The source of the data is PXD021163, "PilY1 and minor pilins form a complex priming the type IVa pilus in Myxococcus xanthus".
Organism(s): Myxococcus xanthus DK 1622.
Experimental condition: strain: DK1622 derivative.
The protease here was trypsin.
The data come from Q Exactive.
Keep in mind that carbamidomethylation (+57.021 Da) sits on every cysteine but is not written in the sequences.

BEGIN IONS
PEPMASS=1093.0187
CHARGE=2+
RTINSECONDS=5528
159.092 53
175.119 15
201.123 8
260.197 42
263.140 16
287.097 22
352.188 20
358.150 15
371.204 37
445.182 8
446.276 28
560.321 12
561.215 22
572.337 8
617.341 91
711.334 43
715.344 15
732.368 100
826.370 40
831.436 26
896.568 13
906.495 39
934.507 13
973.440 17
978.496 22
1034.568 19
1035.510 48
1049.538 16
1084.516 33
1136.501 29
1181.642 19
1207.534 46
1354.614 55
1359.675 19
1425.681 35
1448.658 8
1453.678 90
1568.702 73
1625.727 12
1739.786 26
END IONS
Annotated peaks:
260.197  y2
446.276  y3
560.321  y4
617.341  y5
732.368  y6
831.436  y7
978.496  y8
1049.538  y9
1359.675  y11
1035.510  y17(2+)
371.204  b3
711.334  b6
826.370  b7
973.440  b8
1136.501  b9
1207.534  b10
1354.614  b11
1453.678  b12
1568.702  b13
1625.727  b14
1739.786  b15
715.344  y6-17
1425.681  a12
1084.516  prec-17(2+)
287.097  int(N[Deamidated]GN)
358.150  int(GNW)
159.092  Imm-W
Shortlist:
- DVRPQDDFYAFVN[Deamidated]GNWLK (99%)
Mods: deamidation on N13
Molecular formula: C101H141N25O30
Precursor mass error: -2.2 ppm
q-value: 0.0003
Taxon: Myxococcus xanthus
Neutral mass: 2184.023 Da